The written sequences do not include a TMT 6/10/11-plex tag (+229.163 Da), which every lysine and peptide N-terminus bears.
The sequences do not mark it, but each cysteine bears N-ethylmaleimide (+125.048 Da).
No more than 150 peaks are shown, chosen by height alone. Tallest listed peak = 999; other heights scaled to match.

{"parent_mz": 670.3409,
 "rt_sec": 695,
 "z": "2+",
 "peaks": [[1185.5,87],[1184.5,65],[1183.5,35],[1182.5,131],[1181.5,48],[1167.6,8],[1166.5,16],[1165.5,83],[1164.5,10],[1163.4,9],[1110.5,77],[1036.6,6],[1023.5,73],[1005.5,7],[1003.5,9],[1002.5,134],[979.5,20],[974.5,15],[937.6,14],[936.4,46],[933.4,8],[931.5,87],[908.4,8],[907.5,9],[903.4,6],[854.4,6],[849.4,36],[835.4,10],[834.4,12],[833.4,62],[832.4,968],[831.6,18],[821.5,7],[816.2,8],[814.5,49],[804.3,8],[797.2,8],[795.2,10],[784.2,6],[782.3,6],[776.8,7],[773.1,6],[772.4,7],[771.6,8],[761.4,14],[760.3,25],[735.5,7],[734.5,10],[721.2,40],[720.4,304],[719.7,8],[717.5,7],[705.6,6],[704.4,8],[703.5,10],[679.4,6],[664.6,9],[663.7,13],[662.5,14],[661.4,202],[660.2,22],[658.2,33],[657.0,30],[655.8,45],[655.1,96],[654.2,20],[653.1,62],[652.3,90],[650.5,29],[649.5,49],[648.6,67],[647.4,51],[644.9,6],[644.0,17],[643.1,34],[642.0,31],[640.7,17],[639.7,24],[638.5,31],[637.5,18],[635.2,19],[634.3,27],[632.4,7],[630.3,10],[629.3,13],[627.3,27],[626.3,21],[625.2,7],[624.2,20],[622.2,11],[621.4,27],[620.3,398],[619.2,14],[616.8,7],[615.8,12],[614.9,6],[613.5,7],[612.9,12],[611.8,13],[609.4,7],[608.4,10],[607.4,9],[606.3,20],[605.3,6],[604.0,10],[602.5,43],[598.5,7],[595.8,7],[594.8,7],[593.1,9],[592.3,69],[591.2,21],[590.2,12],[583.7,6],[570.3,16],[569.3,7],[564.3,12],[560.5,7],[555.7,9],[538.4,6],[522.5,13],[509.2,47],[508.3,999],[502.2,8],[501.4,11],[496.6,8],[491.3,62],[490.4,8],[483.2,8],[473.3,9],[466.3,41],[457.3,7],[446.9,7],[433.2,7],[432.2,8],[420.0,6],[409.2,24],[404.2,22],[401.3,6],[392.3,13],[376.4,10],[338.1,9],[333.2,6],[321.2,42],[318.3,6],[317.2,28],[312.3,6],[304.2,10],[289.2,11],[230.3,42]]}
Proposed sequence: SSSEPDVAYR (confidence 99%)
Formula: C54[13C]4H91N14[15N]O21
Calculated monoisotopic mass: 1338.6618 Da
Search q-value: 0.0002
Organism: Mus musculus
Measured neutral mass: 1338.667 Da
Peak assignments:
317.2,b(1)+
321.2,y(2)-NH3+
404.2,b(2)+
409.2,y(3)+
491.3,b(3)+
508.3,y(4)+
509.2,y(4)+ isotope
592.3,a(4)+
620.3,b(4)+
621.4,b(4)+ isotope
661.4,parent-H2O++
720.4,y(6)+
721.2,y(6)+ isotope
814.5,b(6)-H2O+
832.4,b(6)+
833.4,b(6)+ isotope
849.4,y(7)+
931.5,b(7)+
936.4,y(8)+
937.6,y(8)+ isotope
1002.5,b(8)+
1003.5,b(8)+ isotope
1023.5,y(9)+
1165.5,b(9)+
1166.5,b(9)+ isotope

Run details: The sample originates from Mus musculus. Enzyme: trypsin. MS2 spectra: CID, acquired on LTQ Orbitrap Velos. Fragment m/z values are accurate only to about 0.5.